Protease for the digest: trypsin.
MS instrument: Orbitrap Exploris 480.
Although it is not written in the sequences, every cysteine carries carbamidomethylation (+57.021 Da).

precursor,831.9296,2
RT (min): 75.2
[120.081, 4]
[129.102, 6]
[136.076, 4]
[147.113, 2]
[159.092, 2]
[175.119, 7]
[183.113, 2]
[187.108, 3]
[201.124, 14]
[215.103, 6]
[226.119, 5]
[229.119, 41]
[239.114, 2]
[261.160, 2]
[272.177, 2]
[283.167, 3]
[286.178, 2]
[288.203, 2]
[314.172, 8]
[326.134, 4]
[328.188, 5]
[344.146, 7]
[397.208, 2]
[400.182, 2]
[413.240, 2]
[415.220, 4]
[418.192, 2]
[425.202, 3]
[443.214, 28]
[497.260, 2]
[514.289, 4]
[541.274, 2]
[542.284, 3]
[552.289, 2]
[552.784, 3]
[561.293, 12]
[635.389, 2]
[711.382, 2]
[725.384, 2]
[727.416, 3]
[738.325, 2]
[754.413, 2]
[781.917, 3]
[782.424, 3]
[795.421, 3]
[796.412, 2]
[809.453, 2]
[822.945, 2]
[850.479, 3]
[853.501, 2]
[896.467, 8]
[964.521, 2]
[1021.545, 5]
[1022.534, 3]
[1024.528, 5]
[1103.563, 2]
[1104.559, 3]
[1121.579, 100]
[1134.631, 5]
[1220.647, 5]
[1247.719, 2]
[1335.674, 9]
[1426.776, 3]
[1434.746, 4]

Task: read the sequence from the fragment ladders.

The precursor, m/z 831.9296 with charge state 2+, has neutral mass 1661.845 Da.

Reading from the C-terminal end, the y series starts at water plus a proton (19.018):
y1 175.119: +156.101 = R
y2 288.203: +113.084 = L/I
y 635.389: +347.186 = an unread stretch
y 795.421: +160.032 = C(+57.02)
y 896.467: +101.046 = T
y 1024.528: +128.061 = Q
y 1121.579: +97.051 = P
y 1220.647: +99.068 = V
y 1335.674: +115.027 = D
y 1434.746: +99.072 = V
Beyond the last y ion, up to the whole peptide (MH+): 228.11 = perhaps D + L/I, or E + V, or M + P (order unknown)

b series | from N-terminus | start H+ (1.007):
b2 229.119: +228.112 = perhaps D + L/I, or E + V, or M + P (order unknown)
b3 328.188: +99.069 = V
b4 443.214: +115.026 = D
b5 542.284: +99.070 = V

Result: <228.112>VDVPQTC<347.186>LR, incomplete where a mass is shown. Read L as L or I.

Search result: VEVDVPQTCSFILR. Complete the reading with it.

- VE: calculated 228.111, observed 228.112
- SFI: calculated 347.185, observed 347.186
Whole peptide: calculated 1661.845 Da, measured 1661.845.

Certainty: 0.99
Fragment matches:
- y1, 175.12
- y2, 288.20
- y5, 635.39
- y6, 795.42
- y7, 896.47
- y8, 1024.53
- y9, 1121.58
- y9++, 561.29
- y10, 1220.65
- y11, 1335.67
- y12, 1434.75
- b2, 229.12
- b3, 328.19
- b4, 443.21
- b5, 542.28
- y9-H2O, 1103.56
- y9-NH3, 1104.56
- y9-H2O++, 552.29
- y9-NH3++, 552.78
- b4-H2O, 425.20
- a2, 201.12
- a4, 415.22
- a5, 514.29
- int(VD-CO), 187.11
- int(VD), 215.10
- int(PQ), 226.12
- int(FI), 261.16
- int(VDV), 314.17
- int(EVD-H2O), 326.13
- int(EVD), 344.15
- imm F, 120.08